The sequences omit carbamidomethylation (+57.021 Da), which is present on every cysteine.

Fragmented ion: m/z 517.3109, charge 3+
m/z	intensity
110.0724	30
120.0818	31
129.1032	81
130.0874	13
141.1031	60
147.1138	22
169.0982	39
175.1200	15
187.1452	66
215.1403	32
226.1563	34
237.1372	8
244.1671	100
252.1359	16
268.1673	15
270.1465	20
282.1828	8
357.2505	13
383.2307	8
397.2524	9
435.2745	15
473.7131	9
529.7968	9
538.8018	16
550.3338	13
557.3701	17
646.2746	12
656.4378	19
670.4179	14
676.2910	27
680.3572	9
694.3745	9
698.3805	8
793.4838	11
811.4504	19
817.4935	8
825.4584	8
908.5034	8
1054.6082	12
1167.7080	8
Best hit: PATIINFHVTVLPK - very strong, 99%
Modified residues: none
Theoretical neutral mass: 1548.9028 Da
Error: +5.2 ppm
Bonds covered: 10 of 13
Source protein: Izumo sperm-egg fusion protein 1 (IZUMO1, Q8IYV9)
Location: 242-255
Taxon: Homo sapiens
Residues whose order the peaks leave open: P1-A2, N6-F7, T10-V11
Assigned peaks: 110.07 Imm-H, 120.08 Imm-F, 129.10 y1-18, 130.09 y1-17, 141.10 a2, 147.11 y1, 169.10 b2, 187.15 internal-TI-28, 215.14 internal-TI, 226.16 y2-18, 237.14 internal-HV, 244.17 y2, 252.14 b3-18, 270.15 b3, 357.25 y3, 383.23 b4, 397.25 y7^2+, 538.80 b10-18^2+, 557.37 y5, 656.44 y6, 1054.61 y9

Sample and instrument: The sample under study is from Homo sapiens. The experiment used HCD for fragmentation.